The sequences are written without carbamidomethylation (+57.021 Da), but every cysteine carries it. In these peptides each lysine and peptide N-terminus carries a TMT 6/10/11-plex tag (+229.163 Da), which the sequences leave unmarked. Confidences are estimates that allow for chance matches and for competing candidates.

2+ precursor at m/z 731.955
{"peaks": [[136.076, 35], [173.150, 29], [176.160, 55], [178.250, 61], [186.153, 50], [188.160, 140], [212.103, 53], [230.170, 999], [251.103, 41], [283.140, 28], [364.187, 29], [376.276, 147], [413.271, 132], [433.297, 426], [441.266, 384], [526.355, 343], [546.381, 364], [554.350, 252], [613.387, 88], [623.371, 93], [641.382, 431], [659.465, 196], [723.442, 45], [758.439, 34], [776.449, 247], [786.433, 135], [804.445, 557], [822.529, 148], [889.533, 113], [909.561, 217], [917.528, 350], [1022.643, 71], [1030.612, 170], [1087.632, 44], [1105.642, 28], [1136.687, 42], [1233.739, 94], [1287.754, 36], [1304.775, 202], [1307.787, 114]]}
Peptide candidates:
* PNLSYIIGK (prob. 0.99)
Molecular formula: C63[13C]8H117N13[15N]2O17; Theoretical neutral mass: 1461.8961 Da; Intensity explained: 87%; Bond coverage: 8 of 8; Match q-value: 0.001; Source protein: Complement C3 (C3, P01024); Location: 1616-1624; Order not fixed by the main ion series: none
Annotated peaks: [(376.28, "y1+"), (433.30, "y2+"), (546.38, "y3+"), (659.47, "y4+"), (822.53, "y5+"), (909.56, "y6+"), (1022.64, "y7+"), (1136.69, "y8+"), (441.27, "b2+"), (554.35, "b3+"), (641.38, "b4+"), (804.45, "b5+"), (917.53, "b6+"), (1030.61, "b7+"), (1087.63, "b8+"), (623.37, "b4-H2O+"), (786.43, "b5-H2O+"), (413.27, "a2+"), (526.36, "a3+"), (613.39, "a4+"), (776.45, "a5+"), (889.53, "a6+"), (723.44, "p-NH3++"), (251.10, "internal SY"), (364.19, "internal LSY"), (136.08, "imm(Y)"), (230.17, "tag ion")]

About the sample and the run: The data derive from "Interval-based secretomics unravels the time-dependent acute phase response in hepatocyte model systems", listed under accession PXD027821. Sample source (organism): Homo sapiens. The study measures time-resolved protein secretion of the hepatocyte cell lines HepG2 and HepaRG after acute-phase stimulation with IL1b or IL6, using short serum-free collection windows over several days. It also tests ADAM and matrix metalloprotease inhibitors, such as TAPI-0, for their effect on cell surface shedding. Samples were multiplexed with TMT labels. Recorded for this sample: material: secretome (cell culture supernatant). The protease used was trypsin. MS used: Q Exactive.